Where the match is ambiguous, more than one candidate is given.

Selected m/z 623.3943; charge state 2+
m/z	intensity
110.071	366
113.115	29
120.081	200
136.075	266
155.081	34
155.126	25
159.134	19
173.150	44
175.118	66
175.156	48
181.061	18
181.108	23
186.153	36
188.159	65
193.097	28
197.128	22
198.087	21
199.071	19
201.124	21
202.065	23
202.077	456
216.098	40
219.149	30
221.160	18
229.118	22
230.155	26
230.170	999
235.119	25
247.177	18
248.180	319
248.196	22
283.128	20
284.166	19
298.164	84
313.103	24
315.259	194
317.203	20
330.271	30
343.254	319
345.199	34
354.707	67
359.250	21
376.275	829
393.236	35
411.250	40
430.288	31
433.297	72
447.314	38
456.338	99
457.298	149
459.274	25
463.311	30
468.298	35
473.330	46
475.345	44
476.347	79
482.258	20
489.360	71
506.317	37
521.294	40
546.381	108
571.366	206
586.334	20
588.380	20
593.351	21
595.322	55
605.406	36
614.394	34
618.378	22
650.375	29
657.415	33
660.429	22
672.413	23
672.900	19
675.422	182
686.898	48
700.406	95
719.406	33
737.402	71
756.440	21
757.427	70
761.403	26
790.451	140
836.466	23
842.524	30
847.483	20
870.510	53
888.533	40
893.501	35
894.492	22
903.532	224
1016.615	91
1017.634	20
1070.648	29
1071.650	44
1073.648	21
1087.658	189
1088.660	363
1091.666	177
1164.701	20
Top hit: (+229.16)-LIDEGLK(+229.16)
Confidence: 45%
Close rivals: (+229.16)-LLDEGLK(+229.16), probability 45%
I/L variants: identical fragment masses.
Annotation, taking the likeliest candidate: 376.275 is y1; 489.360 is y2; 546.381 is y3; 675.422 is y4; 790.451 is y5; 903.532 is y6; 343.254 is b1; 456.338 is b2; 571.366 is b3; 700.406 is b4; 757.427 is b5; 870.510 is b6; 359.250 is y1-NH3; 657.415 is y4-H2O; 315.259 is a1; 672.413 is a4; 614.394 is precursor-H2O^2; 230.170 is tag ion

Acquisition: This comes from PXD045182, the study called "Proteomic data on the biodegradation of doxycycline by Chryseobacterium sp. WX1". Species sampled: Chryseobacterium sp. P567. Sample conditions: strain: WX1; material: cells; time: 24 h; medium: doxycycline degradation medium. Enzyme: trypsin. Fragmentation: HCD; instrument: Orbitrap Exploris 480.